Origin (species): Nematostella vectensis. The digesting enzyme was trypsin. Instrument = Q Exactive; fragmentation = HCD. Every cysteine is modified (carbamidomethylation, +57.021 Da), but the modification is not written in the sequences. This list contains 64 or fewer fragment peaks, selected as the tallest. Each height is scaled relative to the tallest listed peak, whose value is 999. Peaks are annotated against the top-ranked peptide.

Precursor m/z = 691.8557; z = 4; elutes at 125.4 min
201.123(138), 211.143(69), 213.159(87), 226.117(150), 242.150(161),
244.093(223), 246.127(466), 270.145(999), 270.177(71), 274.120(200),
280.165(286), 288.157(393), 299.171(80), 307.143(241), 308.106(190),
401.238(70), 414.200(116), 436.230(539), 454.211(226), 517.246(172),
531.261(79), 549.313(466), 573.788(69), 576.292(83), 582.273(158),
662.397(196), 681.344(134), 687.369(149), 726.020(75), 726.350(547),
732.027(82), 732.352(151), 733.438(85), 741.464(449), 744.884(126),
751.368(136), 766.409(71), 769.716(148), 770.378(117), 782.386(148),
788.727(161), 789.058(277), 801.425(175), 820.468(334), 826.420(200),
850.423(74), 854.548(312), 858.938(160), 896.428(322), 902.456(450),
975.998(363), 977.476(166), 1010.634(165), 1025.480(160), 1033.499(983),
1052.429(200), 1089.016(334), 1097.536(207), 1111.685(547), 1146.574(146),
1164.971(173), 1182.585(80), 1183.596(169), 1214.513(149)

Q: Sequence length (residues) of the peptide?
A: 24 residues.

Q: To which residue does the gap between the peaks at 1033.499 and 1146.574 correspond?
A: Gap 113.075: leucine or isoleucine (L/I), residue mass 113.084.

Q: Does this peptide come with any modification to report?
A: No modification to report.

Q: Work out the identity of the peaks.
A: 307.143 y2 +CK, 454.211 y3 +F, 582.273 y4 +Q, 681.344 y5 +V, 782.386 y6 +T, 896.428 y7 +N, 1033.499 y8 +H, 517.246 y8^2, 1146.574 y9 +I, 573.788 y9^2, 687.369 y11^2 +KV, 744.884 y12^2 +D, 801.425 y13^2 +I, 858.938 y14^2 +D, 902.456 y15^2 +S, 975.998 y16^2 +F, 1097.536 y18^2 +QD, 732.027 y18^3, 769.716 y19^3 +L, 1182.585 y20^2 +G, 788.727 y20^3, 826.420 y21^3 +L, 288.157 b3 +TSV, 401.238 b4 +L, 850.423 y14-NH3^2, 1089.016 y18-NH3^2, 270.145 b3-H2O, 201.123 internal-TV, 213.159 internal-VL, 242.150 internal-LQ, 244.093 internal-QD, 299.171 internal-GLQ, 414.200 internal-GLQD, 789.058 y20^3+i

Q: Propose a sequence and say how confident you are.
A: TSVLGLQDFSDIDKVIHNTVQFCK
Estimated confidence: 0.99
Apparently also in the isolation window: FCAPSDHCPIMDKDWENPAGVPISAILFGGR/5 at m/z 692.33, with 308.106 b2, 436.230 y4, 549.313 y5, 662.397 y6, 733.438 y7, 820.468 y8